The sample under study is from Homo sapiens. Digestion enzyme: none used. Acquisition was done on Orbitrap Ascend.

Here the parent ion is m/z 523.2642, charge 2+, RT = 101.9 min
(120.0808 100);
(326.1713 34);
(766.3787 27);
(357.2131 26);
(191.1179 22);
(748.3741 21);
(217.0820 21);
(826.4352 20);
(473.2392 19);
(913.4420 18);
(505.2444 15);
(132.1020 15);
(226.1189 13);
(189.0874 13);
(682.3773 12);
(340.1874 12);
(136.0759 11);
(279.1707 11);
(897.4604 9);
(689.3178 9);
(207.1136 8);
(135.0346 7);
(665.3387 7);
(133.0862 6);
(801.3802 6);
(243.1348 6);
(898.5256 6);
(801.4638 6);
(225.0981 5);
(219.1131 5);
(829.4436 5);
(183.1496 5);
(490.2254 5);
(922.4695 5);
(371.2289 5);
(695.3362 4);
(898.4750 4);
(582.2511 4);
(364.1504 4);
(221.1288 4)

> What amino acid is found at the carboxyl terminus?
L/I, leucine or isoleucine.

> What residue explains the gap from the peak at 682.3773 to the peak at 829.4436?
The difference is 147.0663, which corresponds to phenylalanine (F), residue mass 147.0684.

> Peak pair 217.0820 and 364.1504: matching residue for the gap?
The separation is 147.0684, consistent with phenylalanine (F) at residue mass 147.0684.

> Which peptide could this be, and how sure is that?
SEFPLDPQL (prob. 0.99)

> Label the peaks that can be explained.
- 120.0808: F immonium
- 132.1020: y(1)
- 189.0874: a(2)
- 217.0820: b(2)
- 226.1189: PQ internal
- 243.1348: y(2)-NH3
- 326.1713: PLD internal
- 340.1874: y(3)-NH3
- 357.2131: y(3)
- 364.1504: b(3)
- 473.2392: FPLD internal
- 682.3773: y(6)
- 689.3178: b(6)
- 829.4436: y(7)

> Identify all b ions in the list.
b2, b3 and b6.

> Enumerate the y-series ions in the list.
y1, y3, y6 and y7.

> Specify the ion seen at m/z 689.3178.
The peak at m/z 689.3178 is the ion b(6), which here means the first 6 residues (SEFPLD), charge 1+.